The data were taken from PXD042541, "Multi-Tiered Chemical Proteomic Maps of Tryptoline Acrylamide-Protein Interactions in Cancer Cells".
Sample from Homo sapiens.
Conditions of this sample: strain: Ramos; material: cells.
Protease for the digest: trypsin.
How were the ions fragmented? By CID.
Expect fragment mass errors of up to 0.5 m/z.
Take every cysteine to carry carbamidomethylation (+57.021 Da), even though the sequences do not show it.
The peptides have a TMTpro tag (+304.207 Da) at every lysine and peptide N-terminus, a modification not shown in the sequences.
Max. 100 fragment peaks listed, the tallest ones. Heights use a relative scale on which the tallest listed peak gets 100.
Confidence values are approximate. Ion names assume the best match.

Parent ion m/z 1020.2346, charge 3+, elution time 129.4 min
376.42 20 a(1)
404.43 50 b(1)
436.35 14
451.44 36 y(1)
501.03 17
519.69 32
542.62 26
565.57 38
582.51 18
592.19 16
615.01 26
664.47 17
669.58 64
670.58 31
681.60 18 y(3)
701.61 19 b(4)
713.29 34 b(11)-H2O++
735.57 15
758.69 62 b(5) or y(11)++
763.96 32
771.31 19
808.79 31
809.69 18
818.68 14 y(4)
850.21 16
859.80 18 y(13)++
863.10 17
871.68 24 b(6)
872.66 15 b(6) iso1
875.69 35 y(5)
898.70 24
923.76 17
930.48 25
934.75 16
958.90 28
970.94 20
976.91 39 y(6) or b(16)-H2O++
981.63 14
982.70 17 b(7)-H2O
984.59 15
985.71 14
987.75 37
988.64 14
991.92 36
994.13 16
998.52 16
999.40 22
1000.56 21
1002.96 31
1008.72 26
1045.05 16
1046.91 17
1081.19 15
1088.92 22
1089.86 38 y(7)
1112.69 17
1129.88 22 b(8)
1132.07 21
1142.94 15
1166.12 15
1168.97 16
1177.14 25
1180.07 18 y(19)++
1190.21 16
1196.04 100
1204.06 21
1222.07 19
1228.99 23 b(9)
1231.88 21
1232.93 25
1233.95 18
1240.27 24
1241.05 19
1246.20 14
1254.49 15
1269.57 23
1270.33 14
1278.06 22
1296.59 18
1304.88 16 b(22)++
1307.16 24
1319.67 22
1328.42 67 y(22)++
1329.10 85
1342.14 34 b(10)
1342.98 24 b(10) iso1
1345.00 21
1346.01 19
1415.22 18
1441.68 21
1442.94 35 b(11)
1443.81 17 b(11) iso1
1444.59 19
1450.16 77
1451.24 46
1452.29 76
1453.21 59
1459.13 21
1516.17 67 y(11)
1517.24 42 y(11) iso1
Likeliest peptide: VPAEGLEEVLTTPETVLTGHTEK
Estimated confidence: 0.99
Modifications: only the fixed ones
Calculated mass: 3057.6731 Da
Mass error: +2.9 ppm
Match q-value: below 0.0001
Measured neutral mass: 3057.682 Da
Stretches of unproven order: P2-E4, G5-L6, P13-V16, L17-T18, T21-E22